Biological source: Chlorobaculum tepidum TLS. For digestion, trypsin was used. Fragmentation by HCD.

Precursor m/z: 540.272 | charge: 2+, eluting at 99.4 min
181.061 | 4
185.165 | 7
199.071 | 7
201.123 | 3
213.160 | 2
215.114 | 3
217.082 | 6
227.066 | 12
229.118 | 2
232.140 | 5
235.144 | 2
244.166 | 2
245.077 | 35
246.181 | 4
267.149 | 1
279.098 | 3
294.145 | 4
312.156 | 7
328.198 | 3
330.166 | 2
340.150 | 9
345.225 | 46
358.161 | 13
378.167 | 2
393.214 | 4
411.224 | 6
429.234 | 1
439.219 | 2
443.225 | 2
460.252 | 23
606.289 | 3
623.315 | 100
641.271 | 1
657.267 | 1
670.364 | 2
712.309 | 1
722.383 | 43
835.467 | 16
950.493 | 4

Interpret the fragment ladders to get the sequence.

The 2+ precursor at m/z 540.272 corresponds to a neutral mass of 1078.529 Da.

y ions, from the C-terminus, starting at water plus a proton (19.018):
y2 232.140: +213.122 = a gap that may be G + R, or N + V (this step gives no order)
y3 345.225: +113.085 = L/I
y4 460.252: +115.027 = D
y5 623.315: +163.063 = Y
y6 722.383: +99.068 = V
y7 835.467: +113.084 = L/I
y8 950.493: +115.026 = D
Intact peptide (MH+) less the final y ion: 129.04 = E

Stepping through the b ions from the N-terminus, beginning from a proton (1.007):
b2 245.077: +244.070 = a gap that may be D + E, or M(+15.99) + P (this step gives no order)
b3 358.161: +113.084 = L/I

Partial sequence: EDLVYDL[gap 213.122]. I and L are not distinguished.

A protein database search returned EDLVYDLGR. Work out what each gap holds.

GR weighs 213.123, for the gap of 213.122.
Its calculated mass is 1078.529 Da, and the precursor gives 1078.529.

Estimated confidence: 0.99
Assigned peaks: 185.165 internal LV-CO, 201.123 internal DL-CO, 213.160 internal LV, 215.114 y(2)-NH3, 217.082 a(2), 227.066 b(2)-H2O, 229.118 internal DL, 232.140 y(2), 245.077 b(2), 279.098 internal YD, 328.198 y(3)-NH3, 330.166 a(3), 340.150 b(3)-H2O, 345.225 y(3), 358.161 b(3), 378.167 internal VYD, 439.219 b(4)-H2O, 443.225 y(4)-NH3, 460.252 y(4), 606.289 y(5)-NH3, 623.315 y(5), 722.383 y(6), 835.467 y(7), 950.493 y(8)